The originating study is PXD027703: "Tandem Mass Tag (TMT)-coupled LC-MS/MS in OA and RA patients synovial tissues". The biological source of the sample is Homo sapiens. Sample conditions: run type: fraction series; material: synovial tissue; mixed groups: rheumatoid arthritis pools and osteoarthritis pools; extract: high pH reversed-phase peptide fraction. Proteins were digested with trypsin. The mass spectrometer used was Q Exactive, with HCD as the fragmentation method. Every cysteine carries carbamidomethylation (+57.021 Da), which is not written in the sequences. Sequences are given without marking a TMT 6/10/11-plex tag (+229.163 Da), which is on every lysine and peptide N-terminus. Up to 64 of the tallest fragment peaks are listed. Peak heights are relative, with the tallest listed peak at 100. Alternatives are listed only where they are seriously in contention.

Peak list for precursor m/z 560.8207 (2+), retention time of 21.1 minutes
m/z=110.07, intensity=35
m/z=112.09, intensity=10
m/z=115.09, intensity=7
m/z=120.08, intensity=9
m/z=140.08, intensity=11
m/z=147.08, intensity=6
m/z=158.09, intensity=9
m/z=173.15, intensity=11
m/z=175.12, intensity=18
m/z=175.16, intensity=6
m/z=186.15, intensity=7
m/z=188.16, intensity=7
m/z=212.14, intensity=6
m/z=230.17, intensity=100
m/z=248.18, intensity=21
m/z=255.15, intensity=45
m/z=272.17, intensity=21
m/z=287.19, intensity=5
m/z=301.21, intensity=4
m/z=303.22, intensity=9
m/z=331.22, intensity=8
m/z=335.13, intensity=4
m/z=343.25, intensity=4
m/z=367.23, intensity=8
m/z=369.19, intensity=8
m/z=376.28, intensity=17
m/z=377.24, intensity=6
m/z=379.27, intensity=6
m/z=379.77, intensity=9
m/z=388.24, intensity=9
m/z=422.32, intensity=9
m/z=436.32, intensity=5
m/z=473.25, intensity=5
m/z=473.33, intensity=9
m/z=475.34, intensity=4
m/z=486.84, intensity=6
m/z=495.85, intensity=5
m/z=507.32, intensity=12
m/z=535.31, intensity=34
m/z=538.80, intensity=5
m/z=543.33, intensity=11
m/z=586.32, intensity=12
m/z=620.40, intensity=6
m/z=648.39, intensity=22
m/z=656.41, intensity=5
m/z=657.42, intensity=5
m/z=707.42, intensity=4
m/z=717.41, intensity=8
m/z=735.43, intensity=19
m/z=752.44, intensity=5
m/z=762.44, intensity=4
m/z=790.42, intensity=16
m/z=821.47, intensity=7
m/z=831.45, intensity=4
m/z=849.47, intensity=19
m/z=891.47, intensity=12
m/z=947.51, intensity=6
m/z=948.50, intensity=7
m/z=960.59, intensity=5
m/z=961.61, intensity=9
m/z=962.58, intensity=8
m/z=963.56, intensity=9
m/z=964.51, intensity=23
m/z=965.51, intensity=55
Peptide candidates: {"TGFLSNPR": "99%"}
Modified residues: only the fixed ones
Theoretical neutral mass: 1119.6239 Da
Explained intensity: 49%
Species: Homo sapiens
Neutral mass: 1119.627 Da
Ions assigned: R-NH3 immonium (112.09), F immonium (120.08), y1-NH3 (158.09), y1 (175.12), cleaved tag (230.17), y2-NH3 (255.15), y2 (272.17), a1 (303.22), b1 (331.22), y3-NH3 (369.19), b2 (388.24), a3 (507.32), b3 (535.31), a4 (620.40), b4 (648.39), b5-H2O (717.41), b5 (735.43), y7 (790.42), a6 (821.47), b6-H2O (831.45), b6 (849.47)